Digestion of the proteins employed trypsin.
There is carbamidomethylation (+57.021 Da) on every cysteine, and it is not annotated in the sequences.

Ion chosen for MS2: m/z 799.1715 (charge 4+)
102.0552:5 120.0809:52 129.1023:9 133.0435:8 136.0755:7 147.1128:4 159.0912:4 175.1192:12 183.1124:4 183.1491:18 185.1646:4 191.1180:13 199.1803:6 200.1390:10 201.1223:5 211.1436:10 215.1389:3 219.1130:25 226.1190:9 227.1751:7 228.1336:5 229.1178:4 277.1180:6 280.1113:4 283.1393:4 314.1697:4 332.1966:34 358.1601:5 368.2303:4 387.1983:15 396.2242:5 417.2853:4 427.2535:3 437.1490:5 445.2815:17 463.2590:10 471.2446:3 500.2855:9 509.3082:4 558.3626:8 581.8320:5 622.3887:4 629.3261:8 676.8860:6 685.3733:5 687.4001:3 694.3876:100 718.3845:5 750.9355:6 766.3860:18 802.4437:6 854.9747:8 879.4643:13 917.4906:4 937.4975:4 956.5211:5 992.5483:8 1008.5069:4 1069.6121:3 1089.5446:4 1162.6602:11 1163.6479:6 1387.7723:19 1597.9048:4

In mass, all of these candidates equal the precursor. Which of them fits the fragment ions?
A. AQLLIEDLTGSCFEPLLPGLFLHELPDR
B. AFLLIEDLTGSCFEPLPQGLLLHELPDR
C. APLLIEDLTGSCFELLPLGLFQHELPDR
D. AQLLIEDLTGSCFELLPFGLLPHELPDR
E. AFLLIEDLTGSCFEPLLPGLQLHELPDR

Choice B, AFLLIEDLTGSCFEPLPQGLLLHELPDR. Matching b and y ions: 6 for A, 22 for B, 5 for C, 5 for D and 19 for E.

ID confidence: almost certain
Fragment annotation:
175.1192: y1
387.1983: y3
500.2855: y4
629.3261: y5
766.3860: y6
879.4643: y7
992.5483: y8
1162.6602: y10
581.8320: y10^2
1387.7723: y12
694.3876: y12^2
463.2590: y12^3
750.9355: y13^2
1597.9048: y14
937.4975: y16^2
1089.5446: y19^2
219.1130: b2
332.1966: b3
445.2815: b4
558.3626: b5
687.4001: b6
802.4437: b7
685.3733: y12-18^2
854.9747: y15-18^2
1008.5069: y17-18^2
191.1180: a2
417.2853: a4
183.1491: internal-PL-28
199.1803: internal-LL-28
201.1223: internal-DL-28
211.1436: internal-PL
215.1389: internal-LT
226.1190: internal-PQ
227.1751: internal-LL
229.1178: internal-DL
277.1180: internal-FE
283.1393: internal-PQG
358.1601: internal-IED
396.2242: internal-LPQG
437.1490: internal-CFE
471.2446: internal-LIED
509.3082: internal-PQGLL
622.3887: internal-PQGLLL
102.0552: imm E
120.0809: imm F
133.0435: imm C(cam)